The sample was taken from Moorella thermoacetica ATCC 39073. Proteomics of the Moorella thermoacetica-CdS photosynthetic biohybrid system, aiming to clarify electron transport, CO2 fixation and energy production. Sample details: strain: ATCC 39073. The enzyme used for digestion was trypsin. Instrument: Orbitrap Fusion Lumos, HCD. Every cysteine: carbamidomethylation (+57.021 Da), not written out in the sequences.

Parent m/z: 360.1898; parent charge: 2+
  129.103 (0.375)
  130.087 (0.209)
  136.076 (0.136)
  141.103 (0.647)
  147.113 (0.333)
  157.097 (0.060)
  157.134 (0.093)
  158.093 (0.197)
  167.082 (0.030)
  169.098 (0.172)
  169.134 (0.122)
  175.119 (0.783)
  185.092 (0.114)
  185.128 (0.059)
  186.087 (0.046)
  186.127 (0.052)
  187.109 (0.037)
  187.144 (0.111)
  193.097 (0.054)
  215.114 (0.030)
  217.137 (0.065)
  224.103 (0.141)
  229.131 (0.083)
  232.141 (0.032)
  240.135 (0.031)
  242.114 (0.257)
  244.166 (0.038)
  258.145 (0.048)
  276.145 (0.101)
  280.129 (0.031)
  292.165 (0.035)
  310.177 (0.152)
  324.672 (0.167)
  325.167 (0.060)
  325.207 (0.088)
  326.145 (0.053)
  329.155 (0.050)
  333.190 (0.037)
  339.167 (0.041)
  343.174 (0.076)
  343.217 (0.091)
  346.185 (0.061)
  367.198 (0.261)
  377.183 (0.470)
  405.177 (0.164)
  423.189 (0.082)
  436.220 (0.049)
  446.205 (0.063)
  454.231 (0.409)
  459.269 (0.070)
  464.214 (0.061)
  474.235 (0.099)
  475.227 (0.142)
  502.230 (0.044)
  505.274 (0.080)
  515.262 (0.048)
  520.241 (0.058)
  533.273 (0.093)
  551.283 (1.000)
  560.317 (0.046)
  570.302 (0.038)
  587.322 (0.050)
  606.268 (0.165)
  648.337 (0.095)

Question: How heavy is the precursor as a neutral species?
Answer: Taking the proton mass 1.00728 off the m/z and then multiplying by 2 gives 718.365 Da.

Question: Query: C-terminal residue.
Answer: Lysine, written K.

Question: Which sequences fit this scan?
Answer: APPSGYK
Conf.: confident, 99%
Competing matches: -

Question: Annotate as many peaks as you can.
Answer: y1 at 147.11, y2 at 310.18, y3 at 367.20, y4 at 454.23, y5 at 551.28, y5^2 at 276.15, y6 at 648.34, y6^2 at 324.67, b2 at 169.10, y1-H2O at 129.10, y1-NH3 at 130.09, y2-H2O at 292.17, y4-H2O at 436.22, y5-H2O at 533.27, a2 at 141.10, internal PS-CO at 157.10, internal PS-H2O at 167.08, internal PS at 185.09, internal PSG-H2O at 224.10, internal PSG at 242.11, internal PPSG at 339.17, internal PSGY at 405.18, internal PPSGY at 502.23, imm(Y) at 136.08

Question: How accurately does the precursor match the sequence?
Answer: m/z calculated: 360.1898. Resulting error: +0.1 ppm.

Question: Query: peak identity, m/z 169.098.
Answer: That's b2 at m/z 169.098, in other words the first 2 residues (AP), charge 1+.

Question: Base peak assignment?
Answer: You are looking at y5 at m/z 551.283, which corresponds to the last 5 residues (PSGYK), charge 1+.

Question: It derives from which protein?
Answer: Sulfide dehydrogenase (Flavoprotein) subunit SudA (Moth_1517, Q2RIB3), residues 136 to 142; the same sequence is also encoded elsewhere (other genes: 1).